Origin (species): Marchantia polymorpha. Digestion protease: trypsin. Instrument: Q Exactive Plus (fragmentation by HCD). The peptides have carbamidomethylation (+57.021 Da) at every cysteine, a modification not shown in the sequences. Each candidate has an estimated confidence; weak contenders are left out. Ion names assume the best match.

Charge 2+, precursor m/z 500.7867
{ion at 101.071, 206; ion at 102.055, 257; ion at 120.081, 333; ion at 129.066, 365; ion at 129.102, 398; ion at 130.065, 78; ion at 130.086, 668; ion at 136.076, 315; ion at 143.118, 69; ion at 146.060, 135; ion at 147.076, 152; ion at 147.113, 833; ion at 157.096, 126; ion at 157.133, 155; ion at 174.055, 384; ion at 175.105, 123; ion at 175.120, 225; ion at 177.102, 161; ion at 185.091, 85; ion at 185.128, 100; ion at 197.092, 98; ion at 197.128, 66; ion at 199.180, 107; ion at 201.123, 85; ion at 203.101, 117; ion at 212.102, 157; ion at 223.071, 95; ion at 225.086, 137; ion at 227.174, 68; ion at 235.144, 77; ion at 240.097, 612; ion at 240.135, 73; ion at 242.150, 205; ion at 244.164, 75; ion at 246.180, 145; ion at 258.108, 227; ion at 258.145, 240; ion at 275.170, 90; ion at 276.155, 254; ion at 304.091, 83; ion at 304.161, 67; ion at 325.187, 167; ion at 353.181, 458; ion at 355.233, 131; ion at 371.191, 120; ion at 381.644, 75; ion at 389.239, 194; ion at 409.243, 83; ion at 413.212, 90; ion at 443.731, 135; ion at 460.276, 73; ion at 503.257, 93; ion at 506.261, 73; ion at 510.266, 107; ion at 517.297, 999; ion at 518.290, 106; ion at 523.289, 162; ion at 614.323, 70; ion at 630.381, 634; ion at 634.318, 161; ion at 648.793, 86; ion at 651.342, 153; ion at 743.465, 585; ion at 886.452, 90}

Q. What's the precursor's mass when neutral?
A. Neutral mass: 999.559 Da; formula: (m/z − 1.00728) × 2.

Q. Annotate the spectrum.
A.
147.113 y1 +K
276.155 y2 +E
389.239 y3 +I
460.276 y4 +A
517.297 y5 +G
630.381 y6 +L
743.465 y7 +L
258.108 b2 +EQ
371.191 b3 +L
129.102 y1-H2O
130.086 y1-NH3
258.145 y2-H2O
240.097 b2-H2O
353.181 b3-H2O
523.289 b5-H2O
102.055 a1
129.066 int(GA)
157.133 int(AI-CO)
185.128 int(AI)
199.180 int(LL-CO)
227.174 int(LL)
242.150 int(QL)
355.233 int(QLL)
101.071 Q immonium

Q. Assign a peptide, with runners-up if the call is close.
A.
#1 EQLLGAIEK (0.99)

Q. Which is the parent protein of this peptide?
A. BHLH domain-containing protein (MARPO_YB0018, A0A2R6VWR3), residues 702 to 710.